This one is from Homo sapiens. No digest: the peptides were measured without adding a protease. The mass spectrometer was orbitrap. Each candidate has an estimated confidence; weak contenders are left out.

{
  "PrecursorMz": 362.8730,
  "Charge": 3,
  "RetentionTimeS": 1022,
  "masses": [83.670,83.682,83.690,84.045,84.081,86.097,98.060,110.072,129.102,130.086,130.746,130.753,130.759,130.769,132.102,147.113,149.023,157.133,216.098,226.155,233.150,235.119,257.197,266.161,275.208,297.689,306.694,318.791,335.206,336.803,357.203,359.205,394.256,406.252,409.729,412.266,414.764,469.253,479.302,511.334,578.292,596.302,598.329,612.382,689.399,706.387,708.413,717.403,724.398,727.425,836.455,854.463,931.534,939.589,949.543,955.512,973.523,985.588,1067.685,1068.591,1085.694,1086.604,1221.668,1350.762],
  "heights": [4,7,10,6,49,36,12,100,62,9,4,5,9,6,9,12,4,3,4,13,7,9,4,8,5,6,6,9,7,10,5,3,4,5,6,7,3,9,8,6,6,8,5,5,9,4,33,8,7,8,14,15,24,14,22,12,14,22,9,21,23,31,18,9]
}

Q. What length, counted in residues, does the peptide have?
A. It has 9 residues.

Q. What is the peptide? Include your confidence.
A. HPKKPEHTL
Probability correct: 99%

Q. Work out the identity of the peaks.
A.
ion	m/z
y1	132.102
y2	233.150
y5	596.302
y6	724.398
y8	949.543
b2	235.119
b6	717.403
b6^2	359.205
b7	854.463
b8	955.512
y5-18	578.292
y6-18	706.387
y8-18	931.534
b7-18	836.455
b8-18^2	469.253
parent	1086.604
imm. E-18	84.045
imm. K-17	84.081
imm. L/I	86.097
imm. H	110.072